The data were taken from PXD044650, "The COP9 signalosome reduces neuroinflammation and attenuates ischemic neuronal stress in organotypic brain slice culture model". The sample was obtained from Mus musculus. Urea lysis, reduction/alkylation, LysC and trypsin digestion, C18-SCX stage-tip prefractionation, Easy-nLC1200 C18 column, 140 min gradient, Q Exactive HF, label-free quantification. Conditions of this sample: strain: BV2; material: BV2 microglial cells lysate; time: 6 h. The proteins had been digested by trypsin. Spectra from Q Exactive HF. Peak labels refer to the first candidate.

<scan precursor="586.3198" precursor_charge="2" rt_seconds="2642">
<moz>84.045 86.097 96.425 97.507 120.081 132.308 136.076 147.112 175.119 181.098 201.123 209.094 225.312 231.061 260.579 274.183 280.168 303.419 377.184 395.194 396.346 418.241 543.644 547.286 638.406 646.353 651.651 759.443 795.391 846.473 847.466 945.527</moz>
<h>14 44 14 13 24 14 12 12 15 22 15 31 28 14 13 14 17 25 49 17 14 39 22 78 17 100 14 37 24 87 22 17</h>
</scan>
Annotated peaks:
84.045  immonium E-H2O
86.097  immonium L/I
175.119  y1
201.123  internal SL
209.094  b2-H2O
274.183  y2
395.194  b4-H2O
418.241  y4
547.286  y5
646.353  y6
759.443  y7
846.473  y8
945.527  y9
Call: EPVSLVESGVR
Reliability: firm, 99%
Modified residues: none; Monoisotopic mass: 1170.6245 Da; Precursor error: +0.5 ppm; Share of listed intensity explained: 58%; Bond coverage: 8 of 10; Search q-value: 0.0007; Observed mass: 1170.625 Da